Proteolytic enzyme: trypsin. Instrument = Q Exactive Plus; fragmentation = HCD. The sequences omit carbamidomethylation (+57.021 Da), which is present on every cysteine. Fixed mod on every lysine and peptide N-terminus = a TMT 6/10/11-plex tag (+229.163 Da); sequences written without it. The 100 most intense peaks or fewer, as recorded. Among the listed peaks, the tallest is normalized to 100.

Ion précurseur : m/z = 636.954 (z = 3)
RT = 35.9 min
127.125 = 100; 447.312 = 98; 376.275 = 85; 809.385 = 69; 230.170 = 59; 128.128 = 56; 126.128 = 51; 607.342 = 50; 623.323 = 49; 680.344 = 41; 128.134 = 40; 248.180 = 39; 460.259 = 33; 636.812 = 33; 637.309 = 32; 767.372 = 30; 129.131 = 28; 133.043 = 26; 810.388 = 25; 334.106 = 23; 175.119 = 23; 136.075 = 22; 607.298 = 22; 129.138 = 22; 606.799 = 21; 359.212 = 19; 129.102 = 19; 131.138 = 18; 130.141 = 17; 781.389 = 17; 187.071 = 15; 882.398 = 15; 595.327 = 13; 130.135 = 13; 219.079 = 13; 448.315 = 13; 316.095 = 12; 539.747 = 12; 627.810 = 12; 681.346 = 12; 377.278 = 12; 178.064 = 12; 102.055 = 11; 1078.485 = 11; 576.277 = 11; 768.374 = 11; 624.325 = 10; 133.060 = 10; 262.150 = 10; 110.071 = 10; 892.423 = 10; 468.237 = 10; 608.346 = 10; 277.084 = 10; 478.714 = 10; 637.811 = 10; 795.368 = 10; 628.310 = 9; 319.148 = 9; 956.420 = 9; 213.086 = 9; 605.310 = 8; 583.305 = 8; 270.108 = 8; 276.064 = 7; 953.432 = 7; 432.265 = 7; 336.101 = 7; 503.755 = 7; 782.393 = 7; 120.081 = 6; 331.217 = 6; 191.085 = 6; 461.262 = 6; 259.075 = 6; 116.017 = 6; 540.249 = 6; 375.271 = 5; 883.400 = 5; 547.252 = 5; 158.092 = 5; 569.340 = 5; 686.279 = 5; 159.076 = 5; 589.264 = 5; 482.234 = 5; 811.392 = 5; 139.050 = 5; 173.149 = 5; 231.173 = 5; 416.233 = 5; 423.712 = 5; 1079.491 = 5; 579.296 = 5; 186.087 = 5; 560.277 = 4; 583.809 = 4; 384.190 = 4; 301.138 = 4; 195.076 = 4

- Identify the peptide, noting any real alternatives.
  1. ETYGEM(ox)ADCCAK: almost certain, 99%

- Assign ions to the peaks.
  376.275 = y1, 447.312 = y2, 607.342 = y3, 767.372 = y4, 384.190 = y4^2, 882.398 = y5, 953.432 = y6, 359.212 = b1, 460.259 = b2, 623.323 = b3, 680.344 = b4, 809.385 = b5, 956.420 = b6, 605.310 = b3-18, 892.423 = b6-64, 1078.485 = b8-64, 331.217 = a1, 432.265 = a2, 595.327 = a3, 781.389 = a5, 159.076 = internal GE-28, 187.071 = internal GE, 191.085 = internal M(ox)A-28, 219.079 = internal M(ox)A, 259.075 = internal EM(ox)-18, 276.064 = internal DC, 277.084 = internal EM(ox), 316.095 = internal GEM(ox)-18, 334.106 = internal GEM(ox), 102.055 = immonium E, 133.043 = immonium C(cam), 136.075 = immonium Y, 230.170 = tag ion, 126.128 = reporter, 127.125 = reporter, 128.128 = reporter, 128.134 = reporter, 129.131 = reporter, 129.138 = reporter, 130.135 = reporter, 130.141 = reporter, 131.138 = reporter, 231.173 = tag ion+i, 377.278 = y1+i, 448.315 = y2+i, 461.262 = b2+i, 608.346 = y3+i, 624.325 = b3+i, 681.346 = b4+i, 768.374 = y4+i, 782.393 = a5+i, 810.388 = b5+i, 811.392 = b5+2i, 883.400 = y5+i, 1079.491 = b8-64+i

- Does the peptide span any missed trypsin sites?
  No missed cleavages.

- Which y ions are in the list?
  y1, y2, y3, y4, y5 and y6.

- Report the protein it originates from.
  Albumin (ALB, P02768, Homo sapiens), residues 106 to 117.